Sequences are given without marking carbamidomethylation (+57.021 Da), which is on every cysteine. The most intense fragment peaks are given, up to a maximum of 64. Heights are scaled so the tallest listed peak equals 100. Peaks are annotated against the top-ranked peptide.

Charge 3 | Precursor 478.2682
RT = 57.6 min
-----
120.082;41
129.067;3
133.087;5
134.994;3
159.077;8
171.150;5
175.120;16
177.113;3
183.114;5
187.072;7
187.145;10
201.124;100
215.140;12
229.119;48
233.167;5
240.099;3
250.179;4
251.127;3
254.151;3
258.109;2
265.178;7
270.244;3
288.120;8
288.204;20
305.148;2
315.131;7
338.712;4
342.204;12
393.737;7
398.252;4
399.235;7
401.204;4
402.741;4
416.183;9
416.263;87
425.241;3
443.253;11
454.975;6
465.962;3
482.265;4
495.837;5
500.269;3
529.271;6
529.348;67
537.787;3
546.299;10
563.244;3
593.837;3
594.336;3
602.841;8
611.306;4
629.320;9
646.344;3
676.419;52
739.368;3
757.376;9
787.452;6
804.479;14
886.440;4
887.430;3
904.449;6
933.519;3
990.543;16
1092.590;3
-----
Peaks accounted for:
m/z 120.082: immonium F
m/z 159.077: TG internal
m/z 175.120: y1
m/z 187.072: GE internal
m/z 187.145: LT-CO internal
m/z 201.124: a2
m/z 215.140: LT internal
m/z 229.119: b2
m/z 240.099: EQ-H2O internal
m/z 258.109: EQ internal
m/z 265.178: y4^2+
m/z 288.120: TGE internal
m/z 288.204: y2
m/z 315.131: GEQ internal
m/z 338.712: y5^2+
m/z 342.204: b3
m/z 398.252: y3-H2O
m/z 399.235: y3-NH3
m/z 401.204: LTGE internal
m/z 402.741: y6^2+
m/z 416.183: TGEQ internal
m/z 416.263: y3
m/z 425.241: b4-H2O
m/z 443.253: b4
m/z 482.265: b5-H2O
m/z 500.269: b5
m/z 529.348: y4
m/z 537.787: y9-NH3^2+
m/z 546.299: y9^2+
m/z 593.837: y10-H2O^2+
m/z 594.336: y10-H2O^2+ isotope
m/z 602.841: y10^2+
m/z 611.306: b6-H2O
m/z 629.320: b6
m/z 676.419: y5
m/z 739.368: b7-H2O
m/z 757.376: b7
m/z 787.452: y6-NH3
m/z 804.479: y6
m/z 886.440: b8-H2O
m/z 904.449: b8
m/z 933.519: y7
m/z 990.543: y8
Ranking: {"DLLTGEQFIQLR": 0.99}
Mods: none; Chemical formula: C64H105N17O20; Theoretical neutral mass: 1431.7722 Da; Precursor mass error: +7.4 ppm; Intensity explained: 89%; Species: Homo sapiens

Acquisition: The specimen is from Homo sapiens. The peptides result from digestion with trypsin. Ion dissociation was performed by HCD.